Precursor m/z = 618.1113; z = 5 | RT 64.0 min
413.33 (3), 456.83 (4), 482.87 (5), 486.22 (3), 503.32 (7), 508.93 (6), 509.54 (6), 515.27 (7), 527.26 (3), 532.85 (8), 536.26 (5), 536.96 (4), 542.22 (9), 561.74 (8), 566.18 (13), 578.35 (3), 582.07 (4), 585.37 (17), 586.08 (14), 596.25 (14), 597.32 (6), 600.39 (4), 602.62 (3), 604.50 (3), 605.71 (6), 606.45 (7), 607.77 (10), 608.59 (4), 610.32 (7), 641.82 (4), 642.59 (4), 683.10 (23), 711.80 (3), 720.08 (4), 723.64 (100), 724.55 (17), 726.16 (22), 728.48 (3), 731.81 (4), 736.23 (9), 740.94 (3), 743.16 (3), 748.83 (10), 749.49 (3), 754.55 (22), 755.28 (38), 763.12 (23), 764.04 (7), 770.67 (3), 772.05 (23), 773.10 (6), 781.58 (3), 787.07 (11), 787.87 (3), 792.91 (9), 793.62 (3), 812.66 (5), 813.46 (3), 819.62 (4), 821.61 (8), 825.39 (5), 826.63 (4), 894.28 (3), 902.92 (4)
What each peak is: 585.37 [y10++], 723.64 [y12++], 792.91 [y21+++], 825.39 [b8], 772.05 [b15++], 821.61 [b16++], 763.12 [b15-H2O++ or b21+++]
Top candidate: KPTATDPNSESRGNSVYIPRDEAFGHLK
Confidence: highly likely
Calculated monoisotopic mass: 3085.5217 Da | Protein match: Lipoxygenase (KIW84_045830, A0A9D4XK01) | Position in protein: 276-303 | Species: Pisum sativum | Order not fixed by the main ion series: K1-P7, S9-S15, Y17-I18, P19-K28

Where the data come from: Sample organism: Lathyrus oleraceus. Protease for the digest: trypsin. The spectra come from LTQ Orbitrap, and fragmentation was by CID. The fragment scans are low resolution (about ±0.5 m/z).